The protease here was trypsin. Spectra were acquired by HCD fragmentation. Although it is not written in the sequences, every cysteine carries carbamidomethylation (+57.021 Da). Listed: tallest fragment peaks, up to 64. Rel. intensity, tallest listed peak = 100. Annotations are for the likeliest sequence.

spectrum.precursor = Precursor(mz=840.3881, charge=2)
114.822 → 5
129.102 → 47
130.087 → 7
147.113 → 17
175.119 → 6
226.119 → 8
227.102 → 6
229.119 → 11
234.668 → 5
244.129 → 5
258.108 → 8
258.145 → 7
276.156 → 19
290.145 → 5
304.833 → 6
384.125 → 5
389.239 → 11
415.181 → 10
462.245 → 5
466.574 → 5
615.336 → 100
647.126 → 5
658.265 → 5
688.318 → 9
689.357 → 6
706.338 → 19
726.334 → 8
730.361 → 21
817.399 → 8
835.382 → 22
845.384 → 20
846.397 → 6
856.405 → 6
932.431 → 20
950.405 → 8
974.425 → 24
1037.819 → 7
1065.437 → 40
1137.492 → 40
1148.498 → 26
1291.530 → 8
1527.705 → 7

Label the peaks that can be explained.
mz,ion
147.113,y1+ +K
276.156,y2+ +E
389.239,y3+ +L
615.336,y5+ +PE
730.361,y6+ +D
845.384,y7+ +N[Deamidated]
974.425,y8+ +E
1137.492,y9+ +Y
726.334,y12++ +ADK
229.119,b2+ +LD
415.181,b4+ +AD
706.338,b6+ +KY
835.382,b7+ +E
950.405,b8+ +N[Deamidated]
1065.437,b9+ +D
1291.530,b11+ +PE
129.102,y1-H2O+
130.087,y1-NH3+
258.145,y2-H2O+
227.102,internal PE
244.129,internal DK

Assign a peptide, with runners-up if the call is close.
LDADKYEN[Deamidated]DPELEK, confident

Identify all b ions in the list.
b2, b4, b6, b7, b8, b9 and b11.

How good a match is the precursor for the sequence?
+2.5 ppm, based on a calculated m/z of 840.3860.